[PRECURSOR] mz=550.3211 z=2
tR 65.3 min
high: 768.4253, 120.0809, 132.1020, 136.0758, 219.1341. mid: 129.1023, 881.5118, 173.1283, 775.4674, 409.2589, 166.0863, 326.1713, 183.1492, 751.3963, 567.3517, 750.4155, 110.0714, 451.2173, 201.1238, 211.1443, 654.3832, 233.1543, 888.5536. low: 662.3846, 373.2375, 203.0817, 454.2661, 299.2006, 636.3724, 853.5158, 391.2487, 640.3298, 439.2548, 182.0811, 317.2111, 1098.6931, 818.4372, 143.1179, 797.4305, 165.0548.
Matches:
1. KPLDLSNLSL	0.99
Modified residues: none
Formula: C49H86N12O16
Error: -0.8 ppm
Share of listed intensity explained: 51%
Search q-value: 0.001
Protein match: Diacylglycerol kinase alpha (DGKA, P23743)
Protein positions: 585-594
Taxon: Homo sapiens
Order taken from the database: K1-D4
Ions assigned: 132.1020 y_1, 219.1341 y_2, 454.2661 b_4, 567.3517 b_5, 654.3832 b_6, 768.4253 b_7, 881.5118 b_8, 201.1238 y_2-H2O, 636.3724 b_6-H2O, 750.4155 b_7-H2O, 751.3963 b_7-NH3, 853.5158 a_8, 183.1492 int. PL-CO, 211.1443 int. PL, 326.1713 int. PLD, 439.2548 int. PLDL, 640.3298 int. PLDLSN

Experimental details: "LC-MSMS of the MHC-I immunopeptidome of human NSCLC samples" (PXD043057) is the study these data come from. Organism of origin: Homo sapiens. Experimental condition: material: lung tumor tissue; clinical group: non-small cell lung carcinoma; extract: MHC class I immunoprecipitation (W6/32), eluted peptides. Peptides analyzed as is, no protease digest. MS/MS acquired on orbitrap.